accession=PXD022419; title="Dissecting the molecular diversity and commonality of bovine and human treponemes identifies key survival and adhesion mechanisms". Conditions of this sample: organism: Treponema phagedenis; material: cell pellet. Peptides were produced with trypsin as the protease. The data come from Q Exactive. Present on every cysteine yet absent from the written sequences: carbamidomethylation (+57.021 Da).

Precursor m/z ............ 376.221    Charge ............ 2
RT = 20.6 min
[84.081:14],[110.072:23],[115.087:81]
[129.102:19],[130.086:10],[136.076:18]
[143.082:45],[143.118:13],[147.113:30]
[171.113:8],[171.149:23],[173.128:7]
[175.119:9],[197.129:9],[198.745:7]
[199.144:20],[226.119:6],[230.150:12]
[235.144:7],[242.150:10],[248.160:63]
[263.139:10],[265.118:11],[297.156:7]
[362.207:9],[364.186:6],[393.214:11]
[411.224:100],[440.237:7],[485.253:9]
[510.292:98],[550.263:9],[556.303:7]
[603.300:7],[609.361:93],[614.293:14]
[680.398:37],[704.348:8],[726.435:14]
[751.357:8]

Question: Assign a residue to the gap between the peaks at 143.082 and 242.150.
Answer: The distance between the peaks is 99.068, which fits the residue mass of valine (V), 99.068.

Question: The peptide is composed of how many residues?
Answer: It contains 7 residues.

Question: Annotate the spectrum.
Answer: 84.081 immonium K-NH3 | 115.087 a2 | 129.102 y1-H2O | 130.086 y1-NH3 | 136.076 immonium Y | 143.082 b2 | 143.118 internal AV-CO | 147.113 y1 | 171.113 internal AV | 171.149 internal VV-CO | 199.144 internal VV | 230.150 y2-H2O | 235.144 internal VY-CO | 242.150 b3 | 248.160 y2 | 263.139 internal VY | 265.118 internal YT | 362.207 internal VVY | 364.186 internal VYT | 393.214 y3-H2O | 411.224 y3 | 510.292 y4 | 609.361 y5 | 680.398 y6

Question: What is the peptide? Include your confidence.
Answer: AAVVYTK [99%]

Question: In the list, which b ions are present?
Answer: b2 and b3.

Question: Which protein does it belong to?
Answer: Bacterial extracellular solute-binding protein, family 7 (FUT82_13075, A0A0B7GRG4, Treponema phagedenis), residues 310 to 316.

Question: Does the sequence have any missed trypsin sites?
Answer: No missed sites.

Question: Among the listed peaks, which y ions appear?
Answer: y1, y2, y3, y4, y5 and y6.